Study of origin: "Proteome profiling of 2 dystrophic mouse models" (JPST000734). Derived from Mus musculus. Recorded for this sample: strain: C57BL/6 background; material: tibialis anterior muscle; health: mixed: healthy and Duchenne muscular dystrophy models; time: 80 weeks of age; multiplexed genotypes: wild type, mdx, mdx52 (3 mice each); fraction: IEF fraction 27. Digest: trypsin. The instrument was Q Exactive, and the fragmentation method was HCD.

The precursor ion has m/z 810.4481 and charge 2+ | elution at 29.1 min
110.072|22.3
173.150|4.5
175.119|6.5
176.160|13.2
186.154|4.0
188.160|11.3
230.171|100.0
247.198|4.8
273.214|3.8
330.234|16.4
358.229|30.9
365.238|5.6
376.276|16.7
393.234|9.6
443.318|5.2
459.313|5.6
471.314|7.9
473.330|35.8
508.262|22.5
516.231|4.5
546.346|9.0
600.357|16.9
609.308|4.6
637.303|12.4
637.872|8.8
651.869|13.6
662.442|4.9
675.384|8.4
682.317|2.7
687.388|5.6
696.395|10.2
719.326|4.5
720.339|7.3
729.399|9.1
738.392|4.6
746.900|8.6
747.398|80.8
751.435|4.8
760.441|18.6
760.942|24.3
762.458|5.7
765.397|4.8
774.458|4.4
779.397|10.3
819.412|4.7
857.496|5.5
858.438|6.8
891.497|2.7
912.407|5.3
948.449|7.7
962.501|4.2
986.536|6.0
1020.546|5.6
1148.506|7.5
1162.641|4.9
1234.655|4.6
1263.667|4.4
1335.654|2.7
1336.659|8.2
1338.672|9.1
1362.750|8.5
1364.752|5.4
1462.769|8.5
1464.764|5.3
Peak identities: 376.276 -> y1 +K[+229.1629], 762.458 -> y4 +SK[+100.0160]A, 891.497 -> y5 +E, 1020.546 -> y6 +E, 358.229 -> b1 +[+229.1629]-Q, 471.314 -> b2 +L, 600.357 -> b3 +E, 729.399 -> b4 +E, 858.438 -> b5 +E, 330.234 -> a1, 443.318 -> a2, 230.171 -> intact tag
ID: [+229.1629]-QLEEESK[+100.0160]AK[+229.1629] (0.85) / another sequence or form (0.15)
Modifications: a TMT 6/10/11-plex tag on the N-terminus, succinylation on K7 and a TMT 6/10/11-plex tag on K9 | Intensity explained: 31% | Backbone bonds with an ion: 6 of 8 | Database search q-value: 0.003 | Neutral mass: 1618.882 Da